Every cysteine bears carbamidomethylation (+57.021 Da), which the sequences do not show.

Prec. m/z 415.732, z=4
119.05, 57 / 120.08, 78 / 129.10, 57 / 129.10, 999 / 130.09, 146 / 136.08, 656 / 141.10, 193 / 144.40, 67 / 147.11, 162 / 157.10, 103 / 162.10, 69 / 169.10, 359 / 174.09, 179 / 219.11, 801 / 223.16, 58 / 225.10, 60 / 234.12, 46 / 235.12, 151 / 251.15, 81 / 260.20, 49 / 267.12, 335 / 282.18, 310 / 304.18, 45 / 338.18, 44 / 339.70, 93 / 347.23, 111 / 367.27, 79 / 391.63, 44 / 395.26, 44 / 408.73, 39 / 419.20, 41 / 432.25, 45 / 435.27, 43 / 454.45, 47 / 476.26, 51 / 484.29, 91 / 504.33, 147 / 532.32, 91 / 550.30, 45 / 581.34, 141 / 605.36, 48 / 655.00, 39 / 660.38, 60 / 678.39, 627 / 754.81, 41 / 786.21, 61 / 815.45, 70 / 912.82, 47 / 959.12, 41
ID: GVYMPALLHPPHSLK (prob. 0.99)
Modified residues: none | Elemental formula: C78H122N20O18S | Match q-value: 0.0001 | Protein match: Sulfotransferase (LOC115570925, A0A671VI54) | Protein positions: 12-26 | Observed mass: 1658.899 Da | Order not fixed by the main ion series: G1-V2, Y3-M4, P5-L8
Fragment assignments: 129.10 [a2], 130.09 [y1-17], 136.08 [immonium Y], 141.10 [int PA-28], 147.11 [y1], 157.10 [b2], 162.10 [y4^3+], 169.10 [int PA], 223.16 [int LH-28], 225.10 [int HS], 235.12 [int HP], 251.15 [int LH], 260.20 [y2], 282.18 [int PAL], 338.18 [int HSL], 339.70 [y6^2+], 347.23 [y3], 395.26 [int PALL], 419.20 [int PPHS], 435.27 [int ALLH], 484.29 [y4], 532.32 [int PALLH], 581.34 [y5], 605.36 [y11^2+], 660.38 [y6-18], 678.39 [y6], 815.45 [y7]

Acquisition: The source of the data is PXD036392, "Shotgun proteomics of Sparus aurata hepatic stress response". Source organism: Sparus aurata. Experimental condition: material: liver; trial: overcrowding; time: 54 days. Proteins were cut into peptides with trypsin. The instrument was Q Exactive.